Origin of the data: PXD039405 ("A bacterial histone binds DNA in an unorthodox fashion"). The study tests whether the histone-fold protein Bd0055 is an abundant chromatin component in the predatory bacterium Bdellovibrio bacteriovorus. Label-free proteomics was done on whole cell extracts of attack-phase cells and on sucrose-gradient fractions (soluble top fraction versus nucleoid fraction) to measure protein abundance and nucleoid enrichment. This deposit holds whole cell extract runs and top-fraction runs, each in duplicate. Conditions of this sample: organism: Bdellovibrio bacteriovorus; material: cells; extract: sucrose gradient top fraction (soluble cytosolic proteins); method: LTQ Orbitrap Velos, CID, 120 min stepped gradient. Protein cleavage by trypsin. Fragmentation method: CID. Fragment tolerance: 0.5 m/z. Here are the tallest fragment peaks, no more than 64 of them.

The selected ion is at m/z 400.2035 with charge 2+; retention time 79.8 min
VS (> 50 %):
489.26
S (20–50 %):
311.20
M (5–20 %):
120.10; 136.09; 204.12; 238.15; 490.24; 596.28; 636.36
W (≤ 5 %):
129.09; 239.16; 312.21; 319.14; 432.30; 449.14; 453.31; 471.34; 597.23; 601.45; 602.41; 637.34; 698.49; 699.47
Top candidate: YFGIDGK
Confidence: 0.98
Mods: none
Calculated mass: 798.3912 Da
Explained intensity: 80%
Cleavages seen: 4 of 6
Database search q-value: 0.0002
Order not shown by the fragments: G3-I4, G6-K7
Fragment ions: y5 = 489.26, b2 = 311.20, y5 isotope = 490.24, y6 = 636.36, b5 = 596.28, y2 = 204.12, Imm-F = 120.10, y6 isotope = 637.34, y3 = 319.14, b5 isotope = 597.23